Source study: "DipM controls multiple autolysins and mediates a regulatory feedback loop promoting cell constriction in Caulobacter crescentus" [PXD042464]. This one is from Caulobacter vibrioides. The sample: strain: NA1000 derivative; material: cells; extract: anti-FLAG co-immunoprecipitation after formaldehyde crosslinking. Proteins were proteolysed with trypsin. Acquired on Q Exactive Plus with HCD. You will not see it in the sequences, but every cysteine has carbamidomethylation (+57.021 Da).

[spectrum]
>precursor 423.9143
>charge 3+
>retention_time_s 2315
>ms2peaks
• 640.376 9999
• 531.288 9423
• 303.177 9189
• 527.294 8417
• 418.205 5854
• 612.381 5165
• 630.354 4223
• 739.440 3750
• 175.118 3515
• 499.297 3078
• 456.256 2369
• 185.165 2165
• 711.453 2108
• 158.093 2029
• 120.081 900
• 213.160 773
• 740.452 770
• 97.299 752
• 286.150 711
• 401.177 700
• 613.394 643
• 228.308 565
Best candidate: RGELALVLDGAR, probability 0.99
Molecular formula: C54H96N18O17
Monoisotopic mass: 1268.7201 Da
Precursor mass error: +0.8 ppm
Intensity explained: 95%
Cleavages seen: 7 of 11
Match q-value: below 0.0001
Stretches of unproven order: R1-L4, G10-A11
Assigned peaks: y1-NH3 (158.093); y1 (175.118); internal LV-CO (185.165); internal LV (213.160); y3-NH3 (286.150); y3 (303.177); y4-NH3 (401.177); y4 (418.205); b4 (456.256); a5 (499.297); b5 (527.294); y5 (531.288); a6 (612.381); y6 (630.354); b6 (640.376); a7 (711.453); b7 (739.440)